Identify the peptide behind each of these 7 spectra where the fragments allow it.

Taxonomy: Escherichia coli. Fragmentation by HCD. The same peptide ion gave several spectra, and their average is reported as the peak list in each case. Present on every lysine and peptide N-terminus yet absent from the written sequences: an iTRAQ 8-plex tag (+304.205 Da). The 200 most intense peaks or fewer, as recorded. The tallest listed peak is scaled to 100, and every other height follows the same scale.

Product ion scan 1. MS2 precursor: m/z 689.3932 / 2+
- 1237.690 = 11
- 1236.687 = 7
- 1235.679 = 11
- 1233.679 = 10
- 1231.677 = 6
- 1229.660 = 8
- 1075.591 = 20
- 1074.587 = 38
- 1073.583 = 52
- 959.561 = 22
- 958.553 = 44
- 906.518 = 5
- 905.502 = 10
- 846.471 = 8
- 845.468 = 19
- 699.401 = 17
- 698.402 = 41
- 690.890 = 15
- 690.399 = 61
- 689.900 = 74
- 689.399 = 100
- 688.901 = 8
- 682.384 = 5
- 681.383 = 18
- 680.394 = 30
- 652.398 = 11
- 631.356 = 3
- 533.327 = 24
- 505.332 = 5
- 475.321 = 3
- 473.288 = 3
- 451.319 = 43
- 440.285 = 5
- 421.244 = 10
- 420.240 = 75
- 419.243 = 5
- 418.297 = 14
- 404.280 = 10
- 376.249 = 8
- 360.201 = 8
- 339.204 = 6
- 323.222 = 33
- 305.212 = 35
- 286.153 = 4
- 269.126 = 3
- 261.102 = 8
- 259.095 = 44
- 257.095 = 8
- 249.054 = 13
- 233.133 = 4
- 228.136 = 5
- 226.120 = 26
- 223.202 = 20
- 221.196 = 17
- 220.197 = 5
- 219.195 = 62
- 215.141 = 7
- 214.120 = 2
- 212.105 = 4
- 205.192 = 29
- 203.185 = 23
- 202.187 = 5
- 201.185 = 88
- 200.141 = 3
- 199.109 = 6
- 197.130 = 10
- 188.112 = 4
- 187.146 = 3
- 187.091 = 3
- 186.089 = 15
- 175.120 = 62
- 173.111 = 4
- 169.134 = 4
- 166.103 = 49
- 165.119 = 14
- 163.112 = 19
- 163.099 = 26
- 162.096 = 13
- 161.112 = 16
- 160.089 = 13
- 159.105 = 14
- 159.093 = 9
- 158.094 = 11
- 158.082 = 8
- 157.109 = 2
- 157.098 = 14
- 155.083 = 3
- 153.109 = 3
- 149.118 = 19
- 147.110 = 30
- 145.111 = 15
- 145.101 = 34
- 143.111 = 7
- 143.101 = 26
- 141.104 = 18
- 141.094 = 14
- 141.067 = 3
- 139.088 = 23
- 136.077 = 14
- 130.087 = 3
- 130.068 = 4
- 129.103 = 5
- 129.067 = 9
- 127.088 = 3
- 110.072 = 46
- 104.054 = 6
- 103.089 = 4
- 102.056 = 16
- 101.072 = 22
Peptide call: DLFPQIGQR [99%]
Order taken from the database: P4-Q5, G7-Q8
Ions assigned:
101.072,imm(Q)
157.109,y1-H2O
158.094,y1-NH3
175.120,y1
286.153,y2-NH3
305.212,tag ion
339.204,int PQI
360.201,y3
420.240,b1
421.244,b1 13C
473.288,y4
505.332,a2
533.327,b2
652.398,a3
680.394,b3
681.383,y6-NH3
682.384,y6-NH3 13C
689.399,p++
689.900,p++ 13C
690.399,p++ 13C2
690.890,p++ 13C3
698.402,y6
699.401,y6 13C
845.468,y7
846.471,y7 13C
905.502,b5
906.518,b5 13C
958.553,y8
959.561,y8 13C

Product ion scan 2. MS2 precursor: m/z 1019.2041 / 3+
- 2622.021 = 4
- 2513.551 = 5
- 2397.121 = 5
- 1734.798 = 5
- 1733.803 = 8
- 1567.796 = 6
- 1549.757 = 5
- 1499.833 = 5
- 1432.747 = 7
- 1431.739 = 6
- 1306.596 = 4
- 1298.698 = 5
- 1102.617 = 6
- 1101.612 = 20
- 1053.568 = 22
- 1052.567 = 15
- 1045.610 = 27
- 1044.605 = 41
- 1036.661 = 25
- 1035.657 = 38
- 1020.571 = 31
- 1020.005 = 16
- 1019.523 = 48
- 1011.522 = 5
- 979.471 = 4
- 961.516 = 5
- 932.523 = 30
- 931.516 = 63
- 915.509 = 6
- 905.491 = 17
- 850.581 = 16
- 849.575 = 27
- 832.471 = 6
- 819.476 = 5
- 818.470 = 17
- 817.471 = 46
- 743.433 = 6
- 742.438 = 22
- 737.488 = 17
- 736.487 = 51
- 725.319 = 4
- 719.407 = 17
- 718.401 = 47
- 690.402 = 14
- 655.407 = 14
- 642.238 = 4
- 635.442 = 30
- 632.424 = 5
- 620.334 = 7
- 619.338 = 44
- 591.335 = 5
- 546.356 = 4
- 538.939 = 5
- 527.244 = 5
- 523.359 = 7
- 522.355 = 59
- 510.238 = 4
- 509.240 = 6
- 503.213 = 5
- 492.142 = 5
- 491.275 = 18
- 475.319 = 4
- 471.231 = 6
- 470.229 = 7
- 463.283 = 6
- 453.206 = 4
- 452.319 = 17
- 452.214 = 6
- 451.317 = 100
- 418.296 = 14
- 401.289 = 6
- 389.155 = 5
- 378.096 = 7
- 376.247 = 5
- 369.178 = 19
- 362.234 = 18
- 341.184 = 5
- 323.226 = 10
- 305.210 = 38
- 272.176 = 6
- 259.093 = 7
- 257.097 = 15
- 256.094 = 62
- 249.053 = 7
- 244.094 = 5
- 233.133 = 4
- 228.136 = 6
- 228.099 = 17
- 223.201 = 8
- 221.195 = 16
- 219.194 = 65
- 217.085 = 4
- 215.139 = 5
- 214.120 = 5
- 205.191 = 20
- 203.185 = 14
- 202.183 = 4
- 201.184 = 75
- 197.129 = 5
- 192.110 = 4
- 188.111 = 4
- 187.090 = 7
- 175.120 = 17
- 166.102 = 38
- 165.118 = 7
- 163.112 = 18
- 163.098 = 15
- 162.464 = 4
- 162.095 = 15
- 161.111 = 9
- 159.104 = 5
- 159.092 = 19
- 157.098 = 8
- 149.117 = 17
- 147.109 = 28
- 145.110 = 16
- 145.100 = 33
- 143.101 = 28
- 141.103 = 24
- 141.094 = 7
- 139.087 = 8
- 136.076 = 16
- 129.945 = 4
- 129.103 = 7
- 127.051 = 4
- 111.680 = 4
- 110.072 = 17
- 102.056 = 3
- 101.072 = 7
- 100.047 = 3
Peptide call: GEQVVNIGSQDM[Oxidation]NDNVWLTLAK [99%]
Order taken from the database: S9-D11, M12-V16
Ions assigned:
101.072,imm(Q)
102.056,imm(E)
159.092,imm(W)
305.210,tag ion
362.234,b1
451.317,y1
452.319,y1 13C
463.283,a2
491.275,b2
492.142,int DM[Oxidation]ND
522.355,y2
523.359,y2 13C
591.335,a3
619.338,b3
620.334,b3 13C
635.442,y3
690.402,a4
718.401,b4
719.407,b4 13C
736.487,y4
737.488,y4 13C
817.471,b5
818.470,b5 13C
819.476,b5 13C2
849.575,y5
850.581,y5 13C
931.516,b6
932.523,b6 13C
1035.657,y6
1036.661,y6 13C
1044.605,b7
1045.610,b7 13C
1101.612,b8
1102.617,b8 13C
1298.698,b10-H2O
1431.739,b11
1432.747,b11 13C

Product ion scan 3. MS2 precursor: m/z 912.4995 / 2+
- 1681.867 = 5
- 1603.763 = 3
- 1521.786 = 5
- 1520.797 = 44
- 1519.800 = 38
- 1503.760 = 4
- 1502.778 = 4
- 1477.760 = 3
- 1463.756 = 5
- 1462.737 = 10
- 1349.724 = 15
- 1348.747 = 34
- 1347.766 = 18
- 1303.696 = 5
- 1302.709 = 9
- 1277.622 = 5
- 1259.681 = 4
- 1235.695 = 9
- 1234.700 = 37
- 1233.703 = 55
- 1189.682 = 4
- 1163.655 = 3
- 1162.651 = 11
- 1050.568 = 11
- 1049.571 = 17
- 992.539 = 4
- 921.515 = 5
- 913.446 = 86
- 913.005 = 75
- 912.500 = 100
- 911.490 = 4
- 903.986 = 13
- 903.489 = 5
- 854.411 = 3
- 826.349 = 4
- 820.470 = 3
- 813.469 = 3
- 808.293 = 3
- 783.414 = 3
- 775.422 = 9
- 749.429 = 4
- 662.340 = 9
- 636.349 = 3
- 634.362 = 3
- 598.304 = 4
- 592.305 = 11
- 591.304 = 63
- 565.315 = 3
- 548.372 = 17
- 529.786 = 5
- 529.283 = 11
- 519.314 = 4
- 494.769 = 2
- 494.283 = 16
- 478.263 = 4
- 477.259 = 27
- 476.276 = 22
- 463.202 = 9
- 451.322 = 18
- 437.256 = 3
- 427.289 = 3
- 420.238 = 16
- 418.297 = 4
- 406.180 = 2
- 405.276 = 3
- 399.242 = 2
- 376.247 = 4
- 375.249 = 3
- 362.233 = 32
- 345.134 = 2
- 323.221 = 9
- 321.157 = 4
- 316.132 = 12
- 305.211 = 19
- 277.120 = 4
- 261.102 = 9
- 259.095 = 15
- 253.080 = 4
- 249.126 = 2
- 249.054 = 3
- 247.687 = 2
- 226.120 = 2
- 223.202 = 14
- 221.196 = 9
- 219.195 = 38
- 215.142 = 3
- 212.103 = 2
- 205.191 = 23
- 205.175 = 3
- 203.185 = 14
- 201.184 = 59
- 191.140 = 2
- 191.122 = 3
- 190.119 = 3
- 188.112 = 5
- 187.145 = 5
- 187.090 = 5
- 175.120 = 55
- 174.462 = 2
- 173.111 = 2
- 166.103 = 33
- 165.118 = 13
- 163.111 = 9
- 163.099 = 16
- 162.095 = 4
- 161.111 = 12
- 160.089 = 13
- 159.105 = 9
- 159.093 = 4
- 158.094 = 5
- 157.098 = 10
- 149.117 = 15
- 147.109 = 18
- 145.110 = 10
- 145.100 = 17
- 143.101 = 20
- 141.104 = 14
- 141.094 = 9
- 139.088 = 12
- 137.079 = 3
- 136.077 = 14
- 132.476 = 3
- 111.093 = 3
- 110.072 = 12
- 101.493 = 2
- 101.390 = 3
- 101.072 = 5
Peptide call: GNN[Deamidated]ALGATALAQVYR [55%]; alternatively GN[Deamidated]NALGATALAQVYR [45%]
The site of the modification is ambiguous.
Ions assigned for the leading candidate:
101.072,imm(Q)
136.077,imm(Y)
137.079,imm(Y) 13C
158.094,y1-NH3
175.120,y1
305.211,tag ion
321.157,y2-NH3
362.233,b1
437.256,y3
476.276,b2
565.315,y4
591.304,b3
592.305,b3 13C
636.349,y5
662.340,b4
749.429,y6
775.422,b5
820.470,y7
903.489,b7
903.986,p-NH3++
912.500,p++
913.005,p++ 13C
921.515,y8
992.539,y9
1049.571,y10
1050.568,y10 13C
1162.651,y11
1163.655,y11 13C
1233.703,y12
1234.700,y12 13C
1235.695,y12 13C2
1259.681,b11
1348.747,y13
1462.737,y14
1463.756,y14 13C

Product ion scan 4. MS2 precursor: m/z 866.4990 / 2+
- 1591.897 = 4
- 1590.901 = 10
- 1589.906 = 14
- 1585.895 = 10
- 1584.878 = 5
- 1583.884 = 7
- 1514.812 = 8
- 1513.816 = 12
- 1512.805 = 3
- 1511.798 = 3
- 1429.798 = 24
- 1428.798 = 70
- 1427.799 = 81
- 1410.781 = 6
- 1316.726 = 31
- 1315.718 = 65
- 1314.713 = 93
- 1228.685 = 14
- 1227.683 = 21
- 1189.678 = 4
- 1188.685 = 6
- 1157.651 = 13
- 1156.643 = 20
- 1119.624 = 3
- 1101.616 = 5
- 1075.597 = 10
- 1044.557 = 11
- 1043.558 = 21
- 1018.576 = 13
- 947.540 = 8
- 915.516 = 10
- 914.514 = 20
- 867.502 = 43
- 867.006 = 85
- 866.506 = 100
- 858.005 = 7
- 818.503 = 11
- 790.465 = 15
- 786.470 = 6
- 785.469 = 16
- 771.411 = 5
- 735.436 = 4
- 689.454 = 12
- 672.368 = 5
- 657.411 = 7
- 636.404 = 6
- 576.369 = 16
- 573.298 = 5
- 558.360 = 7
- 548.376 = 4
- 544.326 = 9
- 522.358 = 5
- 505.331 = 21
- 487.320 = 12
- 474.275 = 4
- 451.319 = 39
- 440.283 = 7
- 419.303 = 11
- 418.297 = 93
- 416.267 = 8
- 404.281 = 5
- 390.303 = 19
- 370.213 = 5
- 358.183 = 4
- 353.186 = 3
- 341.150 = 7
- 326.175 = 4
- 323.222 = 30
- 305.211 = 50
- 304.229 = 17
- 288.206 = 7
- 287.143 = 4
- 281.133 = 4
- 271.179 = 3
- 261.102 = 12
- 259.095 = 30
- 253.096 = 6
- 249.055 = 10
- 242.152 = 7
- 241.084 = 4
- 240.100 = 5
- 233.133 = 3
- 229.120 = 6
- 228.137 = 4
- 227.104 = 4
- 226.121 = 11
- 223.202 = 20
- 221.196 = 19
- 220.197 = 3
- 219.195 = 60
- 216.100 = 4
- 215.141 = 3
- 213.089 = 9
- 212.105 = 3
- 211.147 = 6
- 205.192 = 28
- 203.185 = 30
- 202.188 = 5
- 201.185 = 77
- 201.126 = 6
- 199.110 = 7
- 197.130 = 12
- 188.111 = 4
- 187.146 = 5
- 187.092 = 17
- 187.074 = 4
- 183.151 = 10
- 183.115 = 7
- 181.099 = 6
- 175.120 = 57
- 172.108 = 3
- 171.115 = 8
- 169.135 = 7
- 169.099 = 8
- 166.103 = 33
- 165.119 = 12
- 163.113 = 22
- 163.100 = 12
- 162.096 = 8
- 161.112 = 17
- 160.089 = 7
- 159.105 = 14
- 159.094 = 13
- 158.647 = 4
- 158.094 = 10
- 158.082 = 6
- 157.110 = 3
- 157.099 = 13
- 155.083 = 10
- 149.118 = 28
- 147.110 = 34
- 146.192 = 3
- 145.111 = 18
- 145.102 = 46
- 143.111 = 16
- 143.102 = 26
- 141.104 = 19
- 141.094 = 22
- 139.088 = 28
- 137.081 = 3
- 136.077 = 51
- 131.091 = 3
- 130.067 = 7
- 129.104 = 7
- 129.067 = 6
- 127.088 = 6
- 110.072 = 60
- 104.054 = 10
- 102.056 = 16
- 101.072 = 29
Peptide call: ISALEEQLQQIR [99%]
Order taken from the database: none
Ions assigned:
101.072,imm(Q)
102.056,imm(E)
157.110,y1-H2O
158.094,y1-NH3
175.120,y1
271.179,y2-NH3
288.206,y2
305.211,tag ion
370.213,int QLQ
390.303,a1
416.267,y3
418.297,b1
419.303,b1 13C
487.320,b2-H2O
505.331,b2
544.326,y4
548.376,a3
558.360,b3-H2O
576.369,b3
657.411,y5
689.454,b4
785.469,y6
786.470,y6 13C
818.503,b5
858.005,p-NH3++
866.506,p++
867.006,p++ 13C
867.502,p++ 13C2
914.514,y7
915.516,y7 13C
947.540,b6
1043.558,y8
1044.557,y8 13C
1075.597,b7
1156.643,y9
1157.651,y9 13C
1188.685,b8
1189.678,b8 13C
1227.683,y10
1228.685,y10 13C
1314.713,y11
1315.718,y11 13C
1316.726,y11 13C2
1427.799,b10-NH3
1428.798,b10-NH3 13C
1429.798,b10-NH3 13C2

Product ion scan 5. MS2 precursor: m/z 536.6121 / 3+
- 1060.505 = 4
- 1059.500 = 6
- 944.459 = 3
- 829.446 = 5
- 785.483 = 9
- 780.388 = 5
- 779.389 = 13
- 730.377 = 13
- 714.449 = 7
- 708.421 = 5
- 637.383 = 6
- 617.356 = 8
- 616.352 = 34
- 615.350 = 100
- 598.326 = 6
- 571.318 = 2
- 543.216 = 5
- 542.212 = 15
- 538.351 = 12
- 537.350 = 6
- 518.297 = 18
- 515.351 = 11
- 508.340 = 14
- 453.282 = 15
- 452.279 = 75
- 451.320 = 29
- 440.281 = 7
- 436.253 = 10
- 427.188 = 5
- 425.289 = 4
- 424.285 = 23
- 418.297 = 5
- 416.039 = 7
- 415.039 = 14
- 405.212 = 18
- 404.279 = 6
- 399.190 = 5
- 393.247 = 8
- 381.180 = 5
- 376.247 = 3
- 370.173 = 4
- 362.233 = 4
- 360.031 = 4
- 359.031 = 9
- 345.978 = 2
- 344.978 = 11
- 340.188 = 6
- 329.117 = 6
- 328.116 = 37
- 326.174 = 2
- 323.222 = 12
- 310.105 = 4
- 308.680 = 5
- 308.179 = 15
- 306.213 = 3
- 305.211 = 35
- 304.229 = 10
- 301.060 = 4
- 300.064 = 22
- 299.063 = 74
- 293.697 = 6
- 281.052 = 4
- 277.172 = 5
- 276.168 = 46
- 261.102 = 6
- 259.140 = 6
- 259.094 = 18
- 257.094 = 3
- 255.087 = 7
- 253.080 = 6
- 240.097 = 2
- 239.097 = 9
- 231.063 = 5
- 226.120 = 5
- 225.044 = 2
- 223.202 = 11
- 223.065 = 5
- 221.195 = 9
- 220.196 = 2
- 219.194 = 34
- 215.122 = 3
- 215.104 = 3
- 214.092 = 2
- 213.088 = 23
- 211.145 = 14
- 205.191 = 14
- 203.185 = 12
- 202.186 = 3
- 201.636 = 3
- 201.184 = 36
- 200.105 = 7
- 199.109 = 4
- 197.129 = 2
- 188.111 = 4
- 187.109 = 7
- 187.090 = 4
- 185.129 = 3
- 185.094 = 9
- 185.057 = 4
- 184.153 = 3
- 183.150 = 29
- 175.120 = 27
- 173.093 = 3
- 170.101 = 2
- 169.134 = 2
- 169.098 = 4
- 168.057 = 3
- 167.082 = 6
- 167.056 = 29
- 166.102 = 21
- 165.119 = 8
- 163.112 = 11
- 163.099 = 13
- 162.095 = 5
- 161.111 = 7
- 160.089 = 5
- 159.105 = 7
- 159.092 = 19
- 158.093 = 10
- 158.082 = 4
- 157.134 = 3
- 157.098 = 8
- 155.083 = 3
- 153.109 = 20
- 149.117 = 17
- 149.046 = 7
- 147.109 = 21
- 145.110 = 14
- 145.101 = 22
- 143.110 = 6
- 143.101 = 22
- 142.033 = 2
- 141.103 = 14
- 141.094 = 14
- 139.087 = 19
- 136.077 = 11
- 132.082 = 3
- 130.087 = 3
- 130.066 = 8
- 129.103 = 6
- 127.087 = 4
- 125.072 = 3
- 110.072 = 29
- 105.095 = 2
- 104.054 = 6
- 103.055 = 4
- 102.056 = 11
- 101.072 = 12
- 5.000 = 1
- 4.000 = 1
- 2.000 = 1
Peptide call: FPN[Deamidated]DVDPIETR [99%]
Order taken from the database: N3-D4
Ions assigned:
102.056,imm(E)
158.093,y1-NH3
175.120,y1
259.140,y2-NH3
276.168,y2
277.172,y2 13C
305.211,tag ion
306.213,tag ion 13C
308.179,y5++
308.680,y5++ 13C
326.174,int DPI
328.116,int PN[Deamidated]D
329.117,int PN[Deamidated]D 13C
340.188,int PIE
405.212,y3
424.285,a1
425.289,a1 13C
427.188,int PN[Deamidated]DV
452.279,b1
453.282,b1 13C
518.297,y4
542.212,int PN[Deamidated]DVD
543.216,int PN[Deamidated]DVD 13C
598.326,y5-NH3
615.350,y5
616.352,y5 13C
617.356,y5 13C2
730.377,y6
779.389,b4
780.388,b4 13C
829.446,y7
1059.500,y9
1060.505,y9 13C

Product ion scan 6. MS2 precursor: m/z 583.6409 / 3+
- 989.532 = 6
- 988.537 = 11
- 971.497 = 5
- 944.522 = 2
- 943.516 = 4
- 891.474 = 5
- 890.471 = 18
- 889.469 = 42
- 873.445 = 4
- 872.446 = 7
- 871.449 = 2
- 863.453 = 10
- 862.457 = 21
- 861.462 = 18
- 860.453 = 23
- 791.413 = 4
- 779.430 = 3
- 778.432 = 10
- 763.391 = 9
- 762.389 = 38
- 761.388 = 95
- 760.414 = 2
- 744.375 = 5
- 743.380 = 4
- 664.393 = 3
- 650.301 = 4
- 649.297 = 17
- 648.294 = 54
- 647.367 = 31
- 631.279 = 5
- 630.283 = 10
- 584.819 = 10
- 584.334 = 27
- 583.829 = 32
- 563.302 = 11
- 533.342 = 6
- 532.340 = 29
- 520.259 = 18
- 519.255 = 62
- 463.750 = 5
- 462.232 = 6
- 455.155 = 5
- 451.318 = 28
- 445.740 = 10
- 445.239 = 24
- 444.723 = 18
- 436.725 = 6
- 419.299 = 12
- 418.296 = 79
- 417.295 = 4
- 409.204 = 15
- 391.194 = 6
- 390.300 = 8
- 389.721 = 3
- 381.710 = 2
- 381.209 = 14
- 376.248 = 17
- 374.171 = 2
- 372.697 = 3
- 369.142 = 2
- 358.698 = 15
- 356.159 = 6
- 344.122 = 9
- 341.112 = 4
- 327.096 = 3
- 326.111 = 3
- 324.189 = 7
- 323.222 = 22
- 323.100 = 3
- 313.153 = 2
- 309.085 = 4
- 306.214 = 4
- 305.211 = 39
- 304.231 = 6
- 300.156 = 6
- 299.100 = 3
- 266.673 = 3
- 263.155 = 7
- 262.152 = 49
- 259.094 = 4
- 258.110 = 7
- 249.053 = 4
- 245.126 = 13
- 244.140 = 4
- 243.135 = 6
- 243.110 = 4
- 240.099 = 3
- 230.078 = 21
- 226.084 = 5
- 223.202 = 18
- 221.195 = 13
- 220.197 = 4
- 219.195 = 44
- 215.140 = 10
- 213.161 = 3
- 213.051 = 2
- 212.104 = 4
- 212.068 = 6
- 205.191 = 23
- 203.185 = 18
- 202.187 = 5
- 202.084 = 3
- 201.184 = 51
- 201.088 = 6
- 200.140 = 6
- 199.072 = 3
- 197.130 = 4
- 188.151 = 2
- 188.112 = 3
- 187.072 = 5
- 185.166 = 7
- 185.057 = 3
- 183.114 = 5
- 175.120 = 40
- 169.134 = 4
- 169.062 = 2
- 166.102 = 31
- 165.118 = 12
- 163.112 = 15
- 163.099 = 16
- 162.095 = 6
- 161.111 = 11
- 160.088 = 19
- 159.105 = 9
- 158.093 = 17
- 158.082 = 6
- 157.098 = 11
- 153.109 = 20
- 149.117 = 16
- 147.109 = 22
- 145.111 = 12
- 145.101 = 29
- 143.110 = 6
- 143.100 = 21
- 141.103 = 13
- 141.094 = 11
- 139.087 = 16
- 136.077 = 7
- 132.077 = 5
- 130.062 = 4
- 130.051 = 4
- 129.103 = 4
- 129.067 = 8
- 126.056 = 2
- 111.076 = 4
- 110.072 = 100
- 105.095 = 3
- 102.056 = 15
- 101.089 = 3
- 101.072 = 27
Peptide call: INDNQVIEGAESR [99%]
Order taken from the database: N4-Q5
Ions assigned:
101.072,imm(Q)
102.056,imm(E)
158.093,y1-NH3
175.120,y1
240.099,int EGA-H2O
244.140,y2-H2O
245.126,y2-NH3
258.110,int EGA
262.152,y2
263.155,y2 13C
300.156,int IEG
305.211,tag ion
306.214,tag ion 13C
344.122,int NDN
374.171,y3-NH3
390.300,a1
391.194,y3
418.296,b1
419.299,b1 13C
462.232,y4
519.255,y5
520.259,y5 13C
532.340,b2
533.342,b2 13C
630.283,y6-H2O
631.279,y6-NH3
647.367,b3
648.294,y6
649.297,y6 13C
650.301,y6 13C2
744.375,b4-NH3
860.453,y8
861.462,y8 13C
871.449,b5-H2O
872.446,b5-NH3
873.445,b5-NH3 13C
889.469,b5
890.471,b5 13C
891.474,b5 13C2
971.497,b6-NH3
988.537,b6
989.532,b6 13C

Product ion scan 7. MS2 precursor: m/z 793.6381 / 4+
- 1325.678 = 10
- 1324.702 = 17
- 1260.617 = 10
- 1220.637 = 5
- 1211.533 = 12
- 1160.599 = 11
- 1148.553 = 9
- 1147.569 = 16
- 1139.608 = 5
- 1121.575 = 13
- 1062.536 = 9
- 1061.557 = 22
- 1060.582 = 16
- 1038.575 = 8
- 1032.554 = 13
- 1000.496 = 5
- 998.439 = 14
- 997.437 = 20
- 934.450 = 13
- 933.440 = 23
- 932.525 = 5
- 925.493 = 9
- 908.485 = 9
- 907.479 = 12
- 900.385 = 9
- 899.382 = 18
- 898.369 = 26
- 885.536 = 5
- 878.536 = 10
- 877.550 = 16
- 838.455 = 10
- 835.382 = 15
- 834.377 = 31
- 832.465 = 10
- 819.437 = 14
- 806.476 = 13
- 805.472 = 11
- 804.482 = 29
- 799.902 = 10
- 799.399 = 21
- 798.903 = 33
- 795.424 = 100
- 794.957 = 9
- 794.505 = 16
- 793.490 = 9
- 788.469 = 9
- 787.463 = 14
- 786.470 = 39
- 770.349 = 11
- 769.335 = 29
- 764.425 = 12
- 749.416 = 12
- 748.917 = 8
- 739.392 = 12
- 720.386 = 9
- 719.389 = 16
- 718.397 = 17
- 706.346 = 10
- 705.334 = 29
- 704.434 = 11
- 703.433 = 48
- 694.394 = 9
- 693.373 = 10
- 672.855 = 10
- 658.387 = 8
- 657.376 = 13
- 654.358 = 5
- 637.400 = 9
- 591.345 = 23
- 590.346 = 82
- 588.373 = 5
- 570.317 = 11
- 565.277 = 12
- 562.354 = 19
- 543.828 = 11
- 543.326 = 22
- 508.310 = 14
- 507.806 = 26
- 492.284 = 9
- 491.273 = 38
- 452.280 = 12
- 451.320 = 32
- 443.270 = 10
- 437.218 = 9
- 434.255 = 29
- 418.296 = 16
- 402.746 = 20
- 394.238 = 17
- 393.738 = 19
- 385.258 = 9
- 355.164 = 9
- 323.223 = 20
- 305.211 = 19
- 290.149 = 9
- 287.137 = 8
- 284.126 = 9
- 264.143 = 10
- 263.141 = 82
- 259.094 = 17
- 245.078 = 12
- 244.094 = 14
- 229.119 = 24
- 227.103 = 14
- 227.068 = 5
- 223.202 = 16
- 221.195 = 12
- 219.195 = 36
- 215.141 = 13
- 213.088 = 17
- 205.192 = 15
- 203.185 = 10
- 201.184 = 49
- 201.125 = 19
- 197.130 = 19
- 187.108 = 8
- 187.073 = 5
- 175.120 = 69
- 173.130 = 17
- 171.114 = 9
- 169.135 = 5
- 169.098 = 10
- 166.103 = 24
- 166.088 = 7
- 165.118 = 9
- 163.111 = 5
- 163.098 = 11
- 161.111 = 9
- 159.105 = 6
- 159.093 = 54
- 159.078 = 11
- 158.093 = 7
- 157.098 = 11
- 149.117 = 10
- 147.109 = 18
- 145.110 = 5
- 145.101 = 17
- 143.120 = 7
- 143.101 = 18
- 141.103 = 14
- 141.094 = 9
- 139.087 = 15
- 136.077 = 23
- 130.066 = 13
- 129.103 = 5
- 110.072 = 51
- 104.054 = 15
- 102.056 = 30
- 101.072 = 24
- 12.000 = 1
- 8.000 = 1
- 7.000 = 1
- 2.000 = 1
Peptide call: EGVITVEDGTGLQDELDVVEGM[Oxidation]QFDR [99%]
Order taken from the database: V6-E7, D8-L16, D17-V18, G21-M22
Ions assigned:
101.072,imm(Q)
102.056,imm(E)
104.054,imm(M)
158.093,y1-NH3
175.120,y1
290.149,y2
305.211,tag ion
434.255,b1
437.218,y3
491.273,b2
492.284,b2 13C
562.354,a3
565.277,y4
590.346,b3
591.345,b3 13C
703.433,b4
704.434,b4 13C
705.334,y6-CH4SO
706.346,y6-CH4SO 13C
769.335,y6
770.349,y6 13C
786.470,b5-H2O
787.463,b5-H2O 13C
788.469,b5-H2O 13C2
804.482,b5
805.472,b5 13C
834.377,y7-CH4SO
835.382,y7-CH4SO 13C
885.536,b6-H2O
898.369,y7
899.382,y7 13C
900.385,y7 13C2
933.440,y8-CH4SO
934.450,y8-CH4SO 13C
997.437,y8
998.439,y8 13C
1032.554,b7
1211.533,y10
1260.617,y11-CH4SO